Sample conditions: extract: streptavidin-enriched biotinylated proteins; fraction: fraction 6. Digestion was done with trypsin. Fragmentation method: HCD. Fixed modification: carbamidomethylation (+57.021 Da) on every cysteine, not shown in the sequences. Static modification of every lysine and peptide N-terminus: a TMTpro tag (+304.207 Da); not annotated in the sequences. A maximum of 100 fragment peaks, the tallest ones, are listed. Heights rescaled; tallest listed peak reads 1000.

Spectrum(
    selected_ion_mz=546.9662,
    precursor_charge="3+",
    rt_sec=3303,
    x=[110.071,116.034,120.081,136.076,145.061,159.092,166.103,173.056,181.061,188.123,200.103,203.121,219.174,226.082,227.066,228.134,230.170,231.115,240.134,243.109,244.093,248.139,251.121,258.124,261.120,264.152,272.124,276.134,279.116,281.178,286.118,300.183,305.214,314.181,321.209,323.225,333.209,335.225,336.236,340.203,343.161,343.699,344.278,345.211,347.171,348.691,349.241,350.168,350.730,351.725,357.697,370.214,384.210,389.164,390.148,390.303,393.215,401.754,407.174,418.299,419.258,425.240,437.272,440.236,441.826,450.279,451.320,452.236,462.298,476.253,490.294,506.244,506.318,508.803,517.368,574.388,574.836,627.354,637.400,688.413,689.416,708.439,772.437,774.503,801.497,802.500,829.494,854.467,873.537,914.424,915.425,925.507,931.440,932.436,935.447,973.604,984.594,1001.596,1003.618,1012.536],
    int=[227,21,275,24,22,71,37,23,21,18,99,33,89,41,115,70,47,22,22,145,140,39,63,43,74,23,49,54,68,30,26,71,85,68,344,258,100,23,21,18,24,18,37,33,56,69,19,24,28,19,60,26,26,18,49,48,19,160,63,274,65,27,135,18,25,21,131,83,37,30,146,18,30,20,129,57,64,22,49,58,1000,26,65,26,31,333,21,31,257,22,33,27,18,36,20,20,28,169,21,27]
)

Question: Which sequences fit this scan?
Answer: IVGDLAQFMVQN (confidence 99%)

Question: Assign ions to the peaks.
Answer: {"y1-NH3": 116.034, "F immonium": 120.081, "y2-H2O": 243.109, "y2-NH3": 244.093, "y2": 261.120, "internal VGD": 272.124, "cleaved tag": 305.214, "y3-NH3": 343.161, "internal AQF": 347.171, "a1": 390.303, "internal QFM": 407.174, "b1": 418.299, "internal QFMV": 506.244, "b2": 517.368, "b3": 574.388, "b4": 689.416, "a5": 774.503, "b5": 802.500, "b6": 873.537, "a7": 973.604, "b7": 1001.596}

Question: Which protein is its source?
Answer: Pyruvate carboxylase, mitochondrial (Pc, Q05920), residues 913 to 924 (other genes whose proteins hold it: 1).

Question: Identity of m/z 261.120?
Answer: You are looking at y2 at m/z 261.120, which corresponds to the last 2 residues (QN), charge 1+.

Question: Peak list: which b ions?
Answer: b1, b2, b3, b4, b5, b6 and b7.

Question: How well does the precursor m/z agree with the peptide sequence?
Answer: -0.2 ppm, based on a calculated m/z of 546.9663.